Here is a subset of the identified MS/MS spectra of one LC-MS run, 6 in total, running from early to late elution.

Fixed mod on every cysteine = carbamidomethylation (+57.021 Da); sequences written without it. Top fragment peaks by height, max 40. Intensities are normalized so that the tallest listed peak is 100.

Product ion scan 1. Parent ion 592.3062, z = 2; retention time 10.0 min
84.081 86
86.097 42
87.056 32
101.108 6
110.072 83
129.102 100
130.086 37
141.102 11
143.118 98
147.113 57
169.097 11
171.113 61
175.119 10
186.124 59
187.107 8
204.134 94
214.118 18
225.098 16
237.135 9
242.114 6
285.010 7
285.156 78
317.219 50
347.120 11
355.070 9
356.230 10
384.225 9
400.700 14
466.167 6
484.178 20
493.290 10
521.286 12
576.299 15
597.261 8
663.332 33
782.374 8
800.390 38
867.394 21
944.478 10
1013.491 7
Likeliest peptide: AVNVHSSGDIGK, probability 99%
Calculated monoisotopic mass: 1182.5993 Da
Bonds covered: 8 of 11
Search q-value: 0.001
Fragment annotation: 129.102 y1-18, 143.118 a2, 204.134 y2, 84.081 imm(K-17), 110.072 imm(H), 285.156 b3, 171.113 b2, 186.124 y2-18, 147.113 y1, 317.219 y3, 86.097 imm(L/I), 800.390 y8, 130.086 y1-17, 663.332 y7, 87.056 imm(N), 867.394 b9, 214.118 int(VN), 225.098 int(HS), 576.299 y6, 400.700 y8(2+), 521.286 b5, 347.120 int(SSGD), 356.230 a4, 493.290 a5, 237.135 int(VH), 384.225 b4, 187.107 y2-17, 782.374 y8-18, 101.108 imm(K)

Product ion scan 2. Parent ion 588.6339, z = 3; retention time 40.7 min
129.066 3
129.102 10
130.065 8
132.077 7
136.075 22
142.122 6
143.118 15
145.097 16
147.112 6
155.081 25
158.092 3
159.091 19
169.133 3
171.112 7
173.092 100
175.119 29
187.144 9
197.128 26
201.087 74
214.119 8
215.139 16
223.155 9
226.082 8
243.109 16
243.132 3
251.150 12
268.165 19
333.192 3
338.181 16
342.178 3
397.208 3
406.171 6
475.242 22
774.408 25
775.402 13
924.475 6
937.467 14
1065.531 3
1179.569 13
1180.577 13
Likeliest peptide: AELTAVNQYWLHYR, probability 99%
Calculated monoisotopic mass: 1762.8791 Da
Bonds covered: 8 of 13
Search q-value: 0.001
Fragment annotation: 173.092 a2, 201.087 b2, 175.119 y1, 197.128 int(LT-18), 774.408 y5, 475.242 y3, 136.075 imm(Y), 159.091 imm(W), 338.181 y2, 243.109 int(NQ), 215.139 int(LT), 143.118 int(AV-28), 937.467 y6, 1180.577 y8+i, 1179.569 y8, 251.150 int(LH), 187.144 int(LT-28), 223.155 int(LH-28), 214.119 int(VN), 171.112 int(AV), 406.171 int(NQY), 397.208 b4-18, 1065.531 y7, 158.092 y1-17, 342.178 int(VNQ), 243.132 int(EL)

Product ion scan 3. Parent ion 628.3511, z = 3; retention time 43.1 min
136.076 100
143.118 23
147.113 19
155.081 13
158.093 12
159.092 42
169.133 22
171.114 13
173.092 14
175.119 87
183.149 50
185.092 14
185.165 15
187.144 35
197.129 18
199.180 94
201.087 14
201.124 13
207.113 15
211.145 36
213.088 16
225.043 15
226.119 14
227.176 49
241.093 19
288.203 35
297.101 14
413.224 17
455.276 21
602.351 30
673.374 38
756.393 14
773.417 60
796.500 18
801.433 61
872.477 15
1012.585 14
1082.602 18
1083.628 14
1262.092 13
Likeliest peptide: RGQLFAQPLVNFVTHR, probability 99%
Calculated monoisotopic mass: 1882.0326 Da
Bonds covered: 8 of 15
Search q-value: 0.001
Fragment annotation: 175.119 y1, 801.433 b7, 773.417 y6, 673.374 b6, 602.351 b5, 455.276 b4, 1082.602 y9, 413.224 y3, 207.113 y3(2+), 872.477 y7, 756.393 y6-17, 158.093 y1-17

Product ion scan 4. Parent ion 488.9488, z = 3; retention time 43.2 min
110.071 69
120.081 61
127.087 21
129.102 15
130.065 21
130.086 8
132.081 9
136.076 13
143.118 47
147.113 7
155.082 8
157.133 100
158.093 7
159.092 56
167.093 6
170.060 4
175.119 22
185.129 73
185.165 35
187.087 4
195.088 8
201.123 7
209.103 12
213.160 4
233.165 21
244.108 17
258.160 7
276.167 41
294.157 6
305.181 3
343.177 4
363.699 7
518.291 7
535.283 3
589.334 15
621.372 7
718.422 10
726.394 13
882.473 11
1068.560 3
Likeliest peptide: LALVWGVHALETR, probability 99%
Calculated monoisotopic mass: 1463.8249 Da
Bonds covered: 8 of 12
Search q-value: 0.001
Fragment annotation: 157.133 a2, 185.129 b2, 110.071 imm(H), 159.092 imm(W), 276.167 y2, 185.165 int(LV-28), 175.119 y1, 244.108 int(WG), 589.334 y5, 726.394 y6, 209.103 int(HA), 882.473 y8, 363.699 y6(2+), 518.291 y4, 158.093 y1-17, 294.157 int(GVH), 343.177 int(VWG), 213.160 int(LV), 1068.560 y9

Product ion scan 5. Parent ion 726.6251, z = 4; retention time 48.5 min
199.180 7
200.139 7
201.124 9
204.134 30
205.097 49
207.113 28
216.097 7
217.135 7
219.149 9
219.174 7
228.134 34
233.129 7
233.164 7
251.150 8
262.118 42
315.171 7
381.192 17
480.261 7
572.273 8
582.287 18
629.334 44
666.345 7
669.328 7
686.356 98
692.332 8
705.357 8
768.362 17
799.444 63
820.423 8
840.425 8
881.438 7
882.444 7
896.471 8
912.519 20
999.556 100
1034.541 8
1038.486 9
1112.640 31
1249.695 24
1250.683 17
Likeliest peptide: GFGFVQSNDGGKDVFVHISILGPSGVNR, probability 90%
Calculated monoisotopic mass: 2902.4726 Da
Bonds covered: 10 of 27
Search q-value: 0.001
Fragment annotation: 999.556 y10, 686.356 y7, 799.444 y8, 205.097 b2, 629.334 y6, 262.118 b3, 228.134 int(VQ), 1112.640 y11, 1249.695 y12, 912.519 y9, 201.124 int(IS), 820.423 b24(3+), 251.150 int(HI), 315.171 y6(2+), 200.139 int(VQ-28), 669.328 y7-17, 216.097 int(QS)

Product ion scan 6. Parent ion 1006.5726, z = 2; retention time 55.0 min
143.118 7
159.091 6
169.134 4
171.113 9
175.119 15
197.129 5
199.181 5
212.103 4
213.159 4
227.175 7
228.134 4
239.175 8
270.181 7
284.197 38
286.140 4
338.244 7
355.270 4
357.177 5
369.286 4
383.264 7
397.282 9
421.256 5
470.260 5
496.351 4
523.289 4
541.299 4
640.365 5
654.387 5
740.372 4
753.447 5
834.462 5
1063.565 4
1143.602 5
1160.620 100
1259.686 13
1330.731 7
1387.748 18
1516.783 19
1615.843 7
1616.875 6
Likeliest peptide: GLLLVEGAVPGTAGGWIFVR, probability 99%
Calculated monoisotopic mass: 2011.1255 Da
Bonds covered: 12 of 19
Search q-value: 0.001
Fragment annotation: 1160.620 y11, 284.197 b3, 1516.783 y15, 1387.748 y14, 175.119 y1, 1259.686 y12, 397.282 b4, 171.113 b2, 227.175 int(LL), 1330.731 y13, 1615.843 y16, 143.118 a2, 159.091 imm(W), 199.181 int(LL-28), 197.129 int(VP), 1143.602 y11-17, 357.177 int(VEGA), 753.447 b8, 834.462 y7, 421.256 y3, 213.159 int(LV), 496.351 b5, 369.286 a4, 523.289 y10-18(2+), 286.140 int(VEG), 1063.565 y10, 228.134 int(GAV), 169.134 int(VP-28)

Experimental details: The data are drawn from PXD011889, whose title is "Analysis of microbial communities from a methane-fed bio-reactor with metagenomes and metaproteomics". Sample details: organism: bioreactor microbial community (Methylocystis, Pseudoxanthomonas, Meiothermus); treatment: methane with selenate as electron acceptor. Protein cleavage by trypsin. Measured on Q Exactive Plus (HCD).